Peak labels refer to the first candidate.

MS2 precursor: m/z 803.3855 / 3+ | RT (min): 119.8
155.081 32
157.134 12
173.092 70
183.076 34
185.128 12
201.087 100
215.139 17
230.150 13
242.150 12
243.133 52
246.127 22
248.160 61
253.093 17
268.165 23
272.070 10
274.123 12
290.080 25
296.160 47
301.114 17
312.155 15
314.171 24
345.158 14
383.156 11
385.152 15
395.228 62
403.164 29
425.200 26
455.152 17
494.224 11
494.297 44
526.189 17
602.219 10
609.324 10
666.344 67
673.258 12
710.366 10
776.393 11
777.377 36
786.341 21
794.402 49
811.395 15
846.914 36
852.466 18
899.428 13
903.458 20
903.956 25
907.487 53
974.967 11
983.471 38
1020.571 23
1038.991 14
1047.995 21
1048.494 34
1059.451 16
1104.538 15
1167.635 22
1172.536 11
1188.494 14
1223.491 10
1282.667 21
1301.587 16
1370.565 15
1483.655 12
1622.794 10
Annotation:
  157.134 internal AL-CO
  173.092 a2
  183.076 b2-H2O
  185.128 internal AL
  201.087 b2
  215.139 internal LE-CO
  230.150 y2-H2O
  242.150 internal LQ
  243.133 internal LE
  246.127 internal C(+57.02)L-CO
  248.160 y2
  253.093 internal DH
  272.070 internal EC(+57.02)-H2O
  274.123 internal C(+57.02)L
  290.080 internal EC(+57.02)
  296.160 b3-H2O
  301.114 internal QGD
  314.171 b3
  345.158 internal C(+57.02)LA
  385.152 internal LEC(+57.02)-H2O
  395.228 y3
  403.164 internal LEC(+57.02)
  425.200 b4-H2O
  455.152 internal SDHD
  494.297 y4
  609.324 y5
  666.344 y6
  710.366 y12²⁺
  776.393 y7-H2O
  777.377 y7-NH3
  794.402 y7
  811.395 y14²⁺
  846.914 y15²⁺
  903.458 y16²⁺
  903.956 y16²⁺ iso1
  907.487 y8
  983.471 y17²⁺
  1020.571 y9
  1038.991 y18-H2O²⁺
  1047.995 y18²⁺
  1048.494 y18²⁺ iso1
  1104.538 y19²⁺
  1167.635 y10
  1223.491 b11-H2O
  1282.667 y11
  1370.565 b12-H2O
  1483.655 b13-H2O
Possible peptides:
1) EALEC(+57.02)LASDHDFLLQGDVFTK: 99%
PTMs: carbamidomethylation on C5
Calculated mass: 2407.1366 Da
Mass error: -0.8 ppm
Bond coverage: 17 of 20
Organism: Ruegeria pomeroyi
Measured neutral mass: 2407.135 Da
Residues whose order the peaks leave open: E1-A2, S8-D9, T20-K21

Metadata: Organisms in this study: Alteromonas macleodii and Ruegeria pomeroyi DSS-3. Conditions of this sample: strain: DSS-3; material: cells; medium: acetate. The protein sample was treated with trypsin for digestion. The experiment used Orbitrap Fusion as its mass spectrometer.